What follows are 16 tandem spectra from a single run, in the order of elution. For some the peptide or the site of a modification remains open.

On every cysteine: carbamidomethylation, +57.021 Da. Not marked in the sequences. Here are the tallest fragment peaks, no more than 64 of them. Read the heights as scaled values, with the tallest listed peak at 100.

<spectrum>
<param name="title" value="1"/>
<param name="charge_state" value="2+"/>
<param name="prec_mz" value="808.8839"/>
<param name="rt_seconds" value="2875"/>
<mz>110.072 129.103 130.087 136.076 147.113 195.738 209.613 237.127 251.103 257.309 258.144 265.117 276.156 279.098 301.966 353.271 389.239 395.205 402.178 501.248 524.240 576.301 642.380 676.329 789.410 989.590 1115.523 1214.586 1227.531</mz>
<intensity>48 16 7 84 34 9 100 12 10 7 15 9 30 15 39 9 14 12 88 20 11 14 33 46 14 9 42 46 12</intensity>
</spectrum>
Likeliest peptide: TYHVNDEDGPVLEK picked at isotope +1 (firm, 99%)
Theoretical neutral mass: 1614.7526 Da
Matched intensity: 69%
Stretches of unproven order: T1-Y2, N5-D8, G9-V11
Interpreted peaks:
402.178	b3
136.076	imm. Y
110.072	imm. H
676.329	y12²⁺
1214.586	y11
1115.523	y10
147.113	y1
642.380	y6
276.156	y2
501.248	b4
129.103	y1-H2O
258.144	y2-H2O
389.239	y3
237.127	a2
1227.531	b11
265.117	b2
130.087	y1-NH3

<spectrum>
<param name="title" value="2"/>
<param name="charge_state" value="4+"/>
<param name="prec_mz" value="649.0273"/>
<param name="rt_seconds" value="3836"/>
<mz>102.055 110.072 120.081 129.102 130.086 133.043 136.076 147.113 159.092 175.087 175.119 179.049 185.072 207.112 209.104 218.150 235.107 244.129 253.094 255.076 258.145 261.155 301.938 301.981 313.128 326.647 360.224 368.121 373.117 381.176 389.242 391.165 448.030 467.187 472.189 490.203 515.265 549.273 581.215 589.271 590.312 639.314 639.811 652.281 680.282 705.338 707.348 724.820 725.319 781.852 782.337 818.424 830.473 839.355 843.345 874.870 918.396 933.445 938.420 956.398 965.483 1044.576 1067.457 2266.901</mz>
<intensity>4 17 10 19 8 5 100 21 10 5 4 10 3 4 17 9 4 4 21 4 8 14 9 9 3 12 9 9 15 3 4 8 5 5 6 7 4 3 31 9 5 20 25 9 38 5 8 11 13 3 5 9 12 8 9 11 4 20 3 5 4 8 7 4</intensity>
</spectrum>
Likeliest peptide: AHPDCVYADNPFHECASACLEK picked at isotope +2 (firm, 99%)
Theoretical neutral mass: 2590.0675 Da
Matched intensity: 57%
Stretches of unproven order: A1-H2, P3-C5, P11-H13, C15-A16, S17-A18, L20-E21
Interpreted peaks:
136.076	imm. Y
680.282	b6
581.215	b5
147.113	y1
129.102	y1-H2O
110.072	imm. H
209.104	b2
373.117	int(PDC)
725.319	y12²⁺+i
724.820	y12²⁺
874.870	y15²⁺
120.081	imm. F
843.345	b7
839.355	y14²⁺
130.086	y1-NH3
258.145	y2-H2O
707.348	y6
1067.457	y9
472.189	int(PDCV)
956.398	y16²⁺
133.043	imm. C(cam)
235.107	int(YA)
102.055	imm. E
389.242	y3
207.112	int(YA-CO)
781.852	y13²⁺
549.273	y4
381.176	y7-NH3²⁺
938.420	y8

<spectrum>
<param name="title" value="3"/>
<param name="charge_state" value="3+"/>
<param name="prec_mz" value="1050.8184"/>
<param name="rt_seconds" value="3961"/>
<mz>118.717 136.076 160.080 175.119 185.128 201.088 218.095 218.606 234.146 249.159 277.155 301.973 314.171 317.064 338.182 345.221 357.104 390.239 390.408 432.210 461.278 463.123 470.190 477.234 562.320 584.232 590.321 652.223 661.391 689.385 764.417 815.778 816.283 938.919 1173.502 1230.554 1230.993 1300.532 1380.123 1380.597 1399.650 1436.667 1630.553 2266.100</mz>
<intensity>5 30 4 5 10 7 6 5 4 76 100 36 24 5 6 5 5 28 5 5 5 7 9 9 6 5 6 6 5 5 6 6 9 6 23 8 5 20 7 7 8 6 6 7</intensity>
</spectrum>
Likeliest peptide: LYIAEVNPDQEPTYDGM[Oxidation]SN[Deamidated]TESTDKVSK picked at isotope +2 (tentative, 55%); or LYIAEVNPDQ[Deamidated]EPTYDGM[Oxidation]SNTESTDKVSK picked at isotope +2 (speculative, 20%); or LYIAEVNPDQEPTYDGM[Oxidation]SNTESTDKVSK picked at isotope +3 (speculative, 15%)
The extra dalton could be deamidation or an isotope peak.
Interpreted peaks, taking the likeliest candidate:
277.155	b2
249.159	a2
136.076	imm. Y
390.239	b3
314.171	int(IAE)
1173.502	y21²⁺
185.128	int(IA)
470.190	int(PDQE)
477.234	int(YIAE)
201.088	int(AE)
590.321	b5
764.417	y7
938.919	y17²⁺
661.391	a6
689.385	b6
461.278	b4
432.210	int(STDK)
234.146	y2

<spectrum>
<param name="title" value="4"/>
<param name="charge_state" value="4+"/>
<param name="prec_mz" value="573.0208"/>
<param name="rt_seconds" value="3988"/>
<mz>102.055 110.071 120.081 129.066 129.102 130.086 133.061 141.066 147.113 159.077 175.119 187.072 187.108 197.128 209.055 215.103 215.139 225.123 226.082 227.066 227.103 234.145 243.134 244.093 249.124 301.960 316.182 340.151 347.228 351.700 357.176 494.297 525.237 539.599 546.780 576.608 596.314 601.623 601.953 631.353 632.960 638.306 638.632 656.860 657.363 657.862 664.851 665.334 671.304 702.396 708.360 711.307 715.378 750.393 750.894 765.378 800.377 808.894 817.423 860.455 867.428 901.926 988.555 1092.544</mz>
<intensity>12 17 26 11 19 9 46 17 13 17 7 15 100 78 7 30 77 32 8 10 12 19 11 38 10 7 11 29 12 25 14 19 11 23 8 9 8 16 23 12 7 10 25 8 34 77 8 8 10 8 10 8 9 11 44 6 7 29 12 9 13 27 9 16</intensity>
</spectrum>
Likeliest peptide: ELDQGESNSHVFQDAHFLSK picked at isotope +1 (firm, 99%)
Theoretical neutral mass: 2287.0505 Da
Matched intensity: 50%
Stretches of unproven order: E1-L2, D3-Q4, G5-E6, F12-Q13
Interpreted peaks:
215.139	a2
244.093	int(DQ)
225.123	b2-H2O
808.894	y14²⁺
340.151	b3-H2O
901.926	y16²⁺
120.081	imm. F
351.700	y6²⁺
601.953	y16³⁺+i
539.599	y14³⁺
129.102	y1-H2O
494.297	y4
234.145	y2
110.071	imm. H
159.077	int(GE-CO)
1092.544	y9
601.623	y16³⁺
187.072	int(GE)
357.176	int(LDQ)
147.113	y1
347.228	y3
817.423	y7
631.353	y5
102.055	a1
525.237	b5-H2O
243.134	b2
316.182	y5²⁺
708.360	y12²⁺
130.086	y1-NH3
702.396	y6
546.780	y9²⁺
664.851	y11²⁺
596.314	y10²⁺
800.377	y14-NH3²⁺
765.378	y13²⁺

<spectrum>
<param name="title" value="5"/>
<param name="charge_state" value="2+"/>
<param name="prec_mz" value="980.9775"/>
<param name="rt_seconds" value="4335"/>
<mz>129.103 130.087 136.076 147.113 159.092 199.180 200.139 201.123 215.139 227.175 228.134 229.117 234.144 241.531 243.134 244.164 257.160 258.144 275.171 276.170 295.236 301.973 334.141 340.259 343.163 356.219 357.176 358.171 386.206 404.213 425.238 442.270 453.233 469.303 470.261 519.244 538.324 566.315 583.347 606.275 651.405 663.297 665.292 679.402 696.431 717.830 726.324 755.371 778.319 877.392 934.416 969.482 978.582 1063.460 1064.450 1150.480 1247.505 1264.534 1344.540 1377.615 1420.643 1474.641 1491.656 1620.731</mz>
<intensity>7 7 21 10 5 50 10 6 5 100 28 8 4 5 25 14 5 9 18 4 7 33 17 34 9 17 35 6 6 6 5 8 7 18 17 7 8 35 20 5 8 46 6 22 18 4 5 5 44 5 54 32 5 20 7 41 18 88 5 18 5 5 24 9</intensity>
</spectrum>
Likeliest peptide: LLLENINSEGVDGSDEQK picked at isotope +1 (firm, 99%)
Theoretical neutral mass: 1958.9433 Da
Matched intensity: 77%
Stretches of unproven order: none
Interpreted peaks:
227.175	b2
1264.534	y12
934.416	y9
199.180	a2
663.297	y6
778.319	y7
1150.480	y11
566.315	b5-NH3
357.176	int(LEN)
340.259	b3
228.134	int(NI)
243.134	int(LE)
1491.656	y14
679.402	b6-NH3
1063.460	y10
583.347	b5
275.171	y2
696.431	b6
469.303	b4
1247.505	y12-NH3
1377.615	y13
356.219	int(LLE)
470.261	int(LLEN)
200.139	int(NI-CO)
147.113	y1
258.144	y2-NH3
519.244	y4
129.103	y1-H2O
130.087	y1-NH3
386.206	y3-H2O
404.213	y3
877.392	y8
257.160	y2-H2O
606.275	y5
1474.641	y14-NH3
215.139	int(LE-CO)

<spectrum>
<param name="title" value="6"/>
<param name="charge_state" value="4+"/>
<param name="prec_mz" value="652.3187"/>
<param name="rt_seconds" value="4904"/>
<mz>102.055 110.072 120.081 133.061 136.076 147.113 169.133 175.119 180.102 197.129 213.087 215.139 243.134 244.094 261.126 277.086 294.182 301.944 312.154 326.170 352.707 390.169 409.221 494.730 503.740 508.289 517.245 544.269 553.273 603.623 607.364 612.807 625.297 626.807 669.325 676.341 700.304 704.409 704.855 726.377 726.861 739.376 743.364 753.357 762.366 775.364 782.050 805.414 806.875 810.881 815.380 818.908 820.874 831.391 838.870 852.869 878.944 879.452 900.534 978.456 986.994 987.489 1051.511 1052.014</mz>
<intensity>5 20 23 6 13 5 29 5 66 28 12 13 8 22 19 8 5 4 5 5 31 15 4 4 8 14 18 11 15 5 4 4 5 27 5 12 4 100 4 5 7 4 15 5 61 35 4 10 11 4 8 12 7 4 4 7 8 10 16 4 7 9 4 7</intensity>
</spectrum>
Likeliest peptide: LM[Oxidation]ELESEFSAHNYHPVPVVFSR picked at isotope +2 (firm, 99%)
Theoretical neutral mass: 2603.2479 Da
Matched intensity: 43%
Stretches of unproven order: L1-M2, S6-E7, S9-A10, H11-H14, P15-V16, P17-V18, F20-S21
Interpreted peaks:
704.409	y6
352.707	y6²⁺
197.129	b2-CH4SO
120.081	imm. F
110.072	imm. H
261.126	b2
900.534	y8
390.169	b3
508.289	y4
136.076	imm. Y
805.414	y14²⁺
879.452	y15²⁺+i
987.489	y17²⁺+i
878.944	y15²⁺
1052.014	y18²⁺+i
852.869	b14²⁺
986.994	y17²⁺
294.182	int(PVP)
326.170	b3-CH4SO
726.377	y12²⁺
175.119	y1
102.055	imm. E
782.050	y20³⁺
1051.511	y18²⁺
409.221	y3

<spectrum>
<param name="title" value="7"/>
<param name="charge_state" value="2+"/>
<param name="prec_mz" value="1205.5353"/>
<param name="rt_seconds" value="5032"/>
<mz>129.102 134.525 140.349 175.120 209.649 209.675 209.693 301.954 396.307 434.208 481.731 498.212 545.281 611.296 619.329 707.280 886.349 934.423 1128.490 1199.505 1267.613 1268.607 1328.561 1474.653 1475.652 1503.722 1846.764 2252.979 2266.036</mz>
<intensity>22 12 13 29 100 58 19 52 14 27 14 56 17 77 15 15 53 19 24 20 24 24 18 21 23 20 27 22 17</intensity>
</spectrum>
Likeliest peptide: YGVNKGDEAFQAEICDIYCR picked at isotope +2 (good, 95%)
Theoretical neutral mass: 2407.0573 Da
Matched intensity: 48%
Stretches of unproven order: Y1-N4, D7-A9, F10-Q11, E13-I14, C15-D16, Y18-C19
Interpreted peaks:
611.296	y4
498.212	y3
886.349	y6
175.120	y1
434.208	b4
1846.764	y15
1128.490	y8
1475.652	y11+i
1474.653	y11
1199.505	y9
934.423	b9
545.281	b5-NH3
619.329	b6

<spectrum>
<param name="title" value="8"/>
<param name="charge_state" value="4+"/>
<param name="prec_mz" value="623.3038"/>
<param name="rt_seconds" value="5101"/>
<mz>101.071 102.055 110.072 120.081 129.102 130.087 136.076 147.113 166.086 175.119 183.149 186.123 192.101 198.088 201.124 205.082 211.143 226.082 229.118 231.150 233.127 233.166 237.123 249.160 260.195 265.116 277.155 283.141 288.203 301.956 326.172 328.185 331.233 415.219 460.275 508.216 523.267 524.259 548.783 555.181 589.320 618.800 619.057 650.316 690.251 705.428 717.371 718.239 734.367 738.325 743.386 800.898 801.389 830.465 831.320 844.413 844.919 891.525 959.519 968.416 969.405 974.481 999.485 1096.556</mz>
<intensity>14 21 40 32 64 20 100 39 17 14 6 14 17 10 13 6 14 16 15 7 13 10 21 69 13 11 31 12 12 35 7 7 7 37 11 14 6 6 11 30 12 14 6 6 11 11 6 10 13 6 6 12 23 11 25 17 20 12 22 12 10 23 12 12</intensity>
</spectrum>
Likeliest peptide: QNNGKPYSDELFHELQEEAIK picked at isotope +1 (good, 90%); or QNN[Deamidated]GKPYSDELFHELQEEAIK (speculative, 10%)
The extra dalton could be deamidation or an isotope peak.
Theoretical neutral mass: 2488.1870 Da
Matched intensity: 53%
Stretches of unproven order: Q1-K5, P6-Y7, E10-L11
Interpreted peaks, taking the likeliest candidate:
136.076	imm. Y
129.102	y1-H2O
110.072	imm. H
147.113	y1
415.219	y10³⁺
120.081	imm. F
974.481	y16²⁺
959.519	y8
102.055	imm. E
130.087	y1-NH3
844.919	y14²⁺+i
844.413	y14²⁺
226.082	b2-NH3
101.071	a1
186.123	int(GK)
618.800	precursor-NH3⁴⁺
260.195	y2
734.367	y12-H2O²⁺
800.898	y13²⁺
1096.556	y9
589.320	y5
548.783	y9²⁺
460.275	y4
830.465	y7
331.233	y3
524.259	b5-H2O
717.371	y6
743.386	y12²⁺

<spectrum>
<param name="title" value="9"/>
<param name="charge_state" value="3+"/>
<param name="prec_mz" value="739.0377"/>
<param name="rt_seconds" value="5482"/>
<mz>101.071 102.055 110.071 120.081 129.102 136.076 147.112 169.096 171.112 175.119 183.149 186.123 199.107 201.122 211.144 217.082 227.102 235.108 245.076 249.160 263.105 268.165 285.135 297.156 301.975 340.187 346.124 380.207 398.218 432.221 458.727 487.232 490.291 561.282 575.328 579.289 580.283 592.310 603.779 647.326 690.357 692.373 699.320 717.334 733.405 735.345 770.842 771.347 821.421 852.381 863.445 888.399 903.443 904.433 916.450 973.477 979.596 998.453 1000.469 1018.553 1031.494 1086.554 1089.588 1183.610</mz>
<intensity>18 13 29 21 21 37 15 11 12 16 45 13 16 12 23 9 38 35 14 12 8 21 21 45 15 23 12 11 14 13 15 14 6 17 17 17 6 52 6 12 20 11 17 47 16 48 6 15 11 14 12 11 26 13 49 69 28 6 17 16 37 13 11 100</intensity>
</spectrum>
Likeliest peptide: HFLYSSPAQPLGPEDLTWR picked at isotope +1 (firm, 99%)
Theoretical neutral mass: 2213.0906 Da
Matched intensity: 68%
Stretches of unproven order: H1-F2, P7-A8, P13-E14, L16-W18
Interpreted peaks:
1183.610	y10
973.477	y8
592.310	y10²⁺
916.450	y7
735.345	b6
717.334	b6-H2O
297.156	int(PAQ)
183.149	int(PL-CO)
227.102	int(PE)
1031.494	b9
136.076	imm. Y
110.071	imm. H
903.443	b8
211.144	int(PL)
268.165	int(PLG)
285.135	b2
120.081	imm. F
690.357	y5
101.071	imm. Q
561.282	b4
575.328	y4
199.107	int(PE-CO)
175.119	y1
458.727	y7²⁺
398.218	b3
245.076	int(ED)
102.055	imm. E
1086.554	y9
647.326	y11-H2O²⁺
171.112	int(LG)
380.207	b3-H2O
169.096	int(PA)
217.082	int(ED-CO)

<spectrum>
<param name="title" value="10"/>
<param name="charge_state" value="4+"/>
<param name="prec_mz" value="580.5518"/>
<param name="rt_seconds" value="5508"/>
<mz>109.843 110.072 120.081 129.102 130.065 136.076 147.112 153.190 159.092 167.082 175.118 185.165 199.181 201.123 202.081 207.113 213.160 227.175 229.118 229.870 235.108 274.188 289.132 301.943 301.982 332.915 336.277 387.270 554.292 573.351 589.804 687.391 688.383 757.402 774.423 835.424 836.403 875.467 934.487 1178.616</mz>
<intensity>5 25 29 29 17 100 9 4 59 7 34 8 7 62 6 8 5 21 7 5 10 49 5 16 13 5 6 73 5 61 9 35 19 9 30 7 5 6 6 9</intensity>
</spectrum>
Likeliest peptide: DIKLEHLEEAYTTSNWIVR picked at isotope +2 (firm, 99%)
Theoretical neutral mass: 2316.1750 Da
Matched intensity: 74%
Stretches of unproven order: D1-I2, K3-E9, Y11-T12
Interpreted peaks:
136.076	imm. Y
387.270	y3
201.123	a2
573.351	y4
159.092	imm. W
274.188	y2
687.391	y5
175.118	y1
774.423	y6
110.072	imm. H
235.108	int(AY)
1178.616	b10
757.402	y6-NH3
589.804	b10²⁺
185.165	int(IV-CO)
207.113	int(AY-CO)
229.118	b2
875.467	y7
202.081	int(SN)
554.292	b9²⁺
213.160	int(IV)

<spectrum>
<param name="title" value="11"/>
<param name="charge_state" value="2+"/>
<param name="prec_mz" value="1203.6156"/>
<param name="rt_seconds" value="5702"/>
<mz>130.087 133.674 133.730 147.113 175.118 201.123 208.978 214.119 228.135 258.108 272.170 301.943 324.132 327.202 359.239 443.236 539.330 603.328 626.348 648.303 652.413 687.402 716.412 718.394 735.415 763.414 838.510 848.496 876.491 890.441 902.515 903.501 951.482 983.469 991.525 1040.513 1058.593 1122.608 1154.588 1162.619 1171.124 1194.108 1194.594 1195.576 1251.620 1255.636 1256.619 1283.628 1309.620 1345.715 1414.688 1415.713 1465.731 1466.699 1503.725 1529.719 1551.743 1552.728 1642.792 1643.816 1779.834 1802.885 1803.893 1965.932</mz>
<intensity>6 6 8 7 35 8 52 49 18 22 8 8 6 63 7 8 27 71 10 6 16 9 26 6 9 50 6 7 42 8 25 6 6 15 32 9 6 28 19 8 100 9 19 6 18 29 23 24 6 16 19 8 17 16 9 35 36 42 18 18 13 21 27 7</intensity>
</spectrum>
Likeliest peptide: VNLIGEHIDYEGYSVLPM[Oxidation]AIR picked at isotope +1 (firm, 98%)
Theoretical neutral mass: 2404.2097 Da
Matched intensity: 64%
Stretches of unproven order: V1-N2, G5-E6, G12-Y13, S14-V15, P17-M18, A19-I20
Interpreted peaks:
603.328	y5
327.202	b3
763.414	b7
214.119	b2
876.491	b8
175.118	y1
1529.719	y13
991.525	b9
1255.636	a11
1122.608	y10
1803.893	b16+i
539.330	y5-CH4SO
716.412	y6
902.515	y8
1283.628	b11
1802.885	b16
1194.594	precursor-NH3²⁺
1154.588	b10
1414.688	y12
228.135	int(NL)
1251.620	y11
1642.792	y14
1465.731	y13-CH4SO
652.413	y6-CH4SO
983.469	y17²⁺
626.348	b6
735.415	a7
1503.725	b13
1194.108	precursor-H2O²⁺
890.441	y15²⁺
848.496	a8
359.239	y3
1965.932	y17
1058.593	y10-CH4SO
838.510	y8-CH4SO
324.132	int(GEH)

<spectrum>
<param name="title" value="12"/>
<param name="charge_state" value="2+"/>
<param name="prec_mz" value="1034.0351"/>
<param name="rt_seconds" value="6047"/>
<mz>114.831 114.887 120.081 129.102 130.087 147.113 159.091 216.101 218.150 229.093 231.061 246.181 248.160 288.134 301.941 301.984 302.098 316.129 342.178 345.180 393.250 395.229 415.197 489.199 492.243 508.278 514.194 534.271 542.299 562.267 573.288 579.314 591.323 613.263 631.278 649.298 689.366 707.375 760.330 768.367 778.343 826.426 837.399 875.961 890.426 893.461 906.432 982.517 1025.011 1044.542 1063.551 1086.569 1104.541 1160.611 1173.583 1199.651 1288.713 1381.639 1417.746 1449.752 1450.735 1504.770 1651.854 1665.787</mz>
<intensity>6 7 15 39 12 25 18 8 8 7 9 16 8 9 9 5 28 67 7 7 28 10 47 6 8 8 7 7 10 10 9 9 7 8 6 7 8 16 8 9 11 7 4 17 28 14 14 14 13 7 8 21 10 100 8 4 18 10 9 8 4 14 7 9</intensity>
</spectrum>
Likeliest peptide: WEVFSEKPGIWGAADFVK picked at isotope +1 (good, 90%)
Theoretical neutral mass: 2065.0309 Da
Matched intensity: 67%
Stretches of unproven order: W1-E2, G9-I10, G12-A13
Interpreted peaks:
1160.611	y11
316.129	b2
415.197	b3
129.102	y1-H2O
393.250	y3
147.113	y1
1288.713	y12
159.091	imm. W
875.961	y16²⁺
707.375	y7
246.181	y2
120.081	imm. F
893.461	y8
1504.770	y14
906.432	b7
1025.011	precursor-NH3²⁺
130.087	y1-NH3
778.343	b6
562.267	b4
1417.746	y13
288.134	a2
579.314	y5
1173.583	b10
508.278	y4
689.366	y7-H2O
492.243	int(FSEK)
1063.551	y10
760.330	b6-H2O
1651.854	y15
826.426	y15²⁺
649.298	b5
534.271	a4
837.399	b15²⁺

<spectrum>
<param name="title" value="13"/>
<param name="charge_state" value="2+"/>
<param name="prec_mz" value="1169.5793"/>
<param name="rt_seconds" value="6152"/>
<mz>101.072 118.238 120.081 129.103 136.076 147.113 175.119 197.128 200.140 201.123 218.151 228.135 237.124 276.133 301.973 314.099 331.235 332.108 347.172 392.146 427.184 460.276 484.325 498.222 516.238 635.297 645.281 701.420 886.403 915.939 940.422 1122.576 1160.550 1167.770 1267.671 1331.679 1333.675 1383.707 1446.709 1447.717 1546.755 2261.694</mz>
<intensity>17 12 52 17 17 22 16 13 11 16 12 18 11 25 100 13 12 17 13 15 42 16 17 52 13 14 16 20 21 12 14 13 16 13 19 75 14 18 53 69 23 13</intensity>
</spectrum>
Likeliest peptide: EDSIAFQVDPSM[Oxidation]DLALQELAK picked at isotope +2 (good, 90%)
Theoretical neutral mass: 2335.1253 Da
Matched intensity: 61%
Stretches of unproven order: E1-S3, I4-A5, F6-V8, P10-A15, L16-Q17
Interpreted peaks:
1331.679	y12
1447.717	y13+i
1446.709	y13
498.222	b5-H2O
120.081	imm. F
427.184	b4-H2O
276.133	int(FQ)
147.113	y1
701.420	y6
228.135	int(QV)
332.108	b3
101.072	imm. Q
129.103	y1-H2O
201.123	y2-NH3
460.276	y4
645.281	b6-H2O
314.099	b3-H2O
516.238	b5
347.172	int(AFQ)
331.235	y3
218.151	y2
200.140	y2-H2O

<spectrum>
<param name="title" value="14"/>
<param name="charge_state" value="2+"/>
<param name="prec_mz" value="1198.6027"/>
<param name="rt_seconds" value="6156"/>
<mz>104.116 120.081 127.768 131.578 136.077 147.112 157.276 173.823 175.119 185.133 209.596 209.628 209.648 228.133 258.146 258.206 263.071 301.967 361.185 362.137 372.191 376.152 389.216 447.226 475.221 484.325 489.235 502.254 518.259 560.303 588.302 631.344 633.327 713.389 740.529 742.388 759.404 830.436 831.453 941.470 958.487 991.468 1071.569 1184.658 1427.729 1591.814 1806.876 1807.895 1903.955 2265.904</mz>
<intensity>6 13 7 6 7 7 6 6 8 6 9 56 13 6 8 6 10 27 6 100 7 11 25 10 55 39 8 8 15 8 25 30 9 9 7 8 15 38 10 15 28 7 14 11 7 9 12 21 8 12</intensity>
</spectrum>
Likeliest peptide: VDM[Oxidation]IISEYNELLQAQLENQK picked at isotope +2 (firm, 99%)
Theoretical neutral mass: 2393.1784 Da
Matched intensity: 60%
Stretches of unproven order: V1-M3, S6-Y8, N9-E10, N18-Q19
Interpreted peaks:
362.137	b3
475.221	b4
830.436	y7
631.344	y5
958.487	y8
389.216	y3
588.302	b5
1807.895	y15+i
518.259	y4
759.404	y6
941.470	y8-NH3
1071.569	y9
1806.876	y15
1184.658	y10
376.152	int(DM[Oxidation]I)
447.226	a4
263.071	int(DM[Oxidation])
258.146	y2-NH3
489.235	int(DM[Oxidation]II)
136.077	imm. Y
372.191	y3-NH3
147.112	y1
1427.729	y12

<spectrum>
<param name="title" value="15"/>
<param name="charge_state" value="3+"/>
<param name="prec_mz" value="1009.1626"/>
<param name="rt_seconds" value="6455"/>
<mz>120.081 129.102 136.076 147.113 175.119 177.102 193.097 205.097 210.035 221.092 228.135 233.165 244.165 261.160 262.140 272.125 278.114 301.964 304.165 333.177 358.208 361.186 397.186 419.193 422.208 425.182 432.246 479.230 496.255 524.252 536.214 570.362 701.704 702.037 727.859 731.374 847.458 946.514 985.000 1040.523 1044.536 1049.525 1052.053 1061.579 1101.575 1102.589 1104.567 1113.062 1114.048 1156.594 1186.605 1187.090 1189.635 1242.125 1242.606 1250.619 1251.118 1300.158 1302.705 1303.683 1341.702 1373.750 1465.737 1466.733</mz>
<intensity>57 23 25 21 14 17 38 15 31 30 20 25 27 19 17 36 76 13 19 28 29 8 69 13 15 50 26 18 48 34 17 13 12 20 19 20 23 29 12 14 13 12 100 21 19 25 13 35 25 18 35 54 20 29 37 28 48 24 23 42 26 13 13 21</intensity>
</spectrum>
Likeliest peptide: GYGFVQFEQEDAAHAAIQTLNSTIVADK picked at isotope +2 (good, 95%)
Theoretical neutral mass: 3022.4672 Da
Matched intensity: 48%
Stretches of unproven order: G1-Y2, E8-A15, A16-I17, T19-L20, N21-I24
Interpreted peaks:
278.114	b3
397.186	a4
120.081	imm. F
425.182	b4
496.255	a5
1251.118	y23²⁺+i
193.097	a2
1113.062	y21²⁺
1186.605	y22²⁺
524.252	b5
221.092	b2
358.208	y7-H2O²⁺
1250.619	y23²⁺
333.177	y3
432.246	y4
136.076	imm. Y
1300.158	y24²⁺
129.102	y1-H2O
847.458	y8
147.113	y1
1061.579	y10
1189.635	y11
304.165	int(GFV)
262.140	y2
1373.750	y13

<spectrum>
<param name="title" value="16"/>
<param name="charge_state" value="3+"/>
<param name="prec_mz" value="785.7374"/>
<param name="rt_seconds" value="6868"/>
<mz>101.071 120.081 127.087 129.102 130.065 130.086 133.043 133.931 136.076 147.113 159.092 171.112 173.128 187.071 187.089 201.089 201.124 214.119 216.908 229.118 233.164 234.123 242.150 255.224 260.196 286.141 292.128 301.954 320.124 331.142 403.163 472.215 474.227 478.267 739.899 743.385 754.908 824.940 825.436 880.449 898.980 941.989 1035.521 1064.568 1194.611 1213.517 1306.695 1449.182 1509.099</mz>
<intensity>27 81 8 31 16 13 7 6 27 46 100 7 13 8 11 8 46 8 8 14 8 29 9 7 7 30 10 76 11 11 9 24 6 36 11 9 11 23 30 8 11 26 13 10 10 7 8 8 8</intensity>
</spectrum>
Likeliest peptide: ADVWSFGITALELAHGHAPFSK picked at isotope +1 (firm, 99%)
Theoretical neutral mass: 2353.1855 Da
Matched intensity: 54%
Stretches of unproven order: A1-D2, S5-F6, G7-I8, T9-A10, L11-E12, L13-A14, G16-A18, P19-S21
Interpreted peaks:
159.092	imm. W
120.081	imm. F
147.113	y1
478.267	y4
129.102	y1-H2O
286.141	b3
825.436	y16²⁺+i
941.989	y18²⁺
472.215	b4
824.940	y16²⁺
130.086	y1-NH3
739.899	y14²⁺
292.128	int(SFG)
1064.568	y10
743.385	y7
880.449	y8
1306.695	y12
187.071	b2
171.112	int(GI)

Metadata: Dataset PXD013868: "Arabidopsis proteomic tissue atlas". The sample derives from Arabidopsis thaliana. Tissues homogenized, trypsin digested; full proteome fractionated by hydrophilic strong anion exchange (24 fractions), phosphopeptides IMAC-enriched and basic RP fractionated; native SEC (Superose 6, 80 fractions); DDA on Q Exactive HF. The protease here was trypsin. The fragmentation method was HCD, and the measurements were made on Q Exactive HF.